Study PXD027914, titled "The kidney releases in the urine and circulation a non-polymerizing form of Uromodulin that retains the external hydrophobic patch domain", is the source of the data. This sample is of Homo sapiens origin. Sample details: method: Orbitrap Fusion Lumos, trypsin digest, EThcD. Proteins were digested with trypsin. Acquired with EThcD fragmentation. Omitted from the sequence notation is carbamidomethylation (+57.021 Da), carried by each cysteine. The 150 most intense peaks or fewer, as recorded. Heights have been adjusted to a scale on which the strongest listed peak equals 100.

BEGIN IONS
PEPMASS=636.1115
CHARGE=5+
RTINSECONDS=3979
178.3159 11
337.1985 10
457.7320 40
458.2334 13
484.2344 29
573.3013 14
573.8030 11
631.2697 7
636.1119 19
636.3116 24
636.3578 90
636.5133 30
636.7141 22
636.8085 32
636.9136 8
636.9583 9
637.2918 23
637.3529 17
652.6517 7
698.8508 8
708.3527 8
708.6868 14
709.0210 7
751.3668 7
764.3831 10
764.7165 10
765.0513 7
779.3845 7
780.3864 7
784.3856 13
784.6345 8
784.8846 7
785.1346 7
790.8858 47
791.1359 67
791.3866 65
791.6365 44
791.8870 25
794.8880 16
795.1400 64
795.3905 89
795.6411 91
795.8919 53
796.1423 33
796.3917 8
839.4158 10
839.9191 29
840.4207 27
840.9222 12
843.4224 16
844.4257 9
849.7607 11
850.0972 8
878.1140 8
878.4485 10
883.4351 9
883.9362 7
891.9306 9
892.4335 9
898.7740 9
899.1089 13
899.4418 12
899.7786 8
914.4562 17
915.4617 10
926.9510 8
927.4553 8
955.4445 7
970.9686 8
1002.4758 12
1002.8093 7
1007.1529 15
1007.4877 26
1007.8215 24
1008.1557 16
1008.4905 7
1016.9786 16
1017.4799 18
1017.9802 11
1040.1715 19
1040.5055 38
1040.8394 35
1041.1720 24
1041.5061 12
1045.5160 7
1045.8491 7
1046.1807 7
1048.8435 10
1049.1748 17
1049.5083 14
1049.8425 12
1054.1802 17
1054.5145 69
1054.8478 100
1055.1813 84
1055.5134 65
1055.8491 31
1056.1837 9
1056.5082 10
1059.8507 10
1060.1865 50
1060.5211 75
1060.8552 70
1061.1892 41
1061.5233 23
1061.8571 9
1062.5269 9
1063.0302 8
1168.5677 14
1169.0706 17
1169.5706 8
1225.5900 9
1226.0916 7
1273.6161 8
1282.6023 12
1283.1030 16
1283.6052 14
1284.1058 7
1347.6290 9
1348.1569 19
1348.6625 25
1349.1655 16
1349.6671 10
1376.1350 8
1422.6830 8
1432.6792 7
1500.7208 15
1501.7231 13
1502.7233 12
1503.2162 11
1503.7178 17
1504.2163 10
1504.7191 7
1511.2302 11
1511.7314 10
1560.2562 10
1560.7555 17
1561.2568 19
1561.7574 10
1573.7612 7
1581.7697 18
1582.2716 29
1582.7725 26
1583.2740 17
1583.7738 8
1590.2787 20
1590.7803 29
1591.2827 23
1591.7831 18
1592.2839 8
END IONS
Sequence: RYM[Oxidation]M[Oxidation]IVDPAISSSGPAGSYRPYDEGLRR
Estimated confidence: 99%
Monoisotopic mass: 3175.5179 Da
Precursor error: +1.0 ppm
Backbone bonds with an ion: 10 of 27
Protein's organism: Homo sapiens
Residues the ladder does not order: R1-Y2, I5-V6, D7-P8, A9-S13, G14-G17, S18-Y19, R20-D23, E24-R27
Matched peaks: 573.3013: z9++; 839.4158: z15++; 708.3527: z20+++; 849.7607: z24+++; 337.1985: c2; 484.2344: c3; 631.2697: c4; 843.4224: c6; 1500.7208: c13; 891.9306: c17++; 1016.9786: c19++; 1282.6023: c23++; 1007.1529: c27+++; 1045.5160: b9-CH4SO; 1573.7612: b15-CH4SO; 636.1119: parent^5; 794.8880: parent++++; 573.8030: z9++ 13C; 636.3116: parent^5 13C; 636.5133: parent^5 13C2; 636.7141: parent^5 13C3; 708.6868: z20+++ 13C; 709.0210: z20+++ 13C2; 844.4257: c6 13C; 850.0972: z24+++ 13C; 892.4335: c17++ 13C; 1007.4877: c27+++ 13C; 1007.8215: c27+++ 13C2; 1008.1557: c27+++ 13C3; 1017.4799: c19++ 13C; 1017.9802: c19++ 13C2; 1283.1030: c23++ 13C; 1283.6052: c23++ 13C2; 1284.1058: c23++ 13C3; 1501.7231: c13 13C; 1502.7233: c13 13C2; 1503.7178: c13 13C3